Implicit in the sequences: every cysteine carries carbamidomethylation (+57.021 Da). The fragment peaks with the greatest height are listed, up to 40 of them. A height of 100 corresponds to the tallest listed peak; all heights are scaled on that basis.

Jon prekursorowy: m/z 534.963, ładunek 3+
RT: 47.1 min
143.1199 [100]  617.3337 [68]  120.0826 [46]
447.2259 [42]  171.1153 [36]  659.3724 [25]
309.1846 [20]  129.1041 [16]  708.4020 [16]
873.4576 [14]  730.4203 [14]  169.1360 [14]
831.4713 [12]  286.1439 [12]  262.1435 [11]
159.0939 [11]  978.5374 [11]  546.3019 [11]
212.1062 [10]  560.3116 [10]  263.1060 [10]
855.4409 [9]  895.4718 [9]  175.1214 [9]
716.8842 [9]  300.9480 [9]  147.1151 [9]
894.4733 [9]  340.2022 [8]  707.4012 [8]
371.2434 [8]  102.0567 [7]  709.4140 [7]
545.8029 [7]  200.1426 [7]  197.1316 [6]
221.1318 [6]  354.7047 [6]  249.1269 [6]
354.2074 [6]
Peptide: GIDPNKFTIGIGQDK
Estimated confidence: confident
Mods: none; Chemical formula: C71H115N19O23; Share of listed intensity explained: 73%; Bonds covered: 10 of 14; Precursor neutral mass: 1601.867 Da; Order not fixed by the main ion series: G1-I2, P4-K6, G12-Q13
Peaks accounted for: 147.1151 = y1; 262.1435 = y2; 447.2259 = y4; 560.3116 = y5; 617.3337 = y6; 730.4203 = y7; 831.4713 = y8; 978.5374 = y9; 659.3724 = y12++; 716.8842 = y13++; 171.1153 = b2; 286.1439 = b3; 873.4576 = b8; 129.1041 = y1-H2O; 855.4409 = b8-H2O; 143.1199 = a2; 212.1062 = PN internal; 221.1318 = FT-CO internal; 249.1269 = FT internal; 340.2022 = PNK internal; 120.0826 = F immonium

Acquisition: The sample: material: bacterial cells; medium: meat simulation medium; time: exponential growth phase. The proteins underwent trypsin digestion. MS/MS on Q Exactive HF-X, fragmentation by HCD.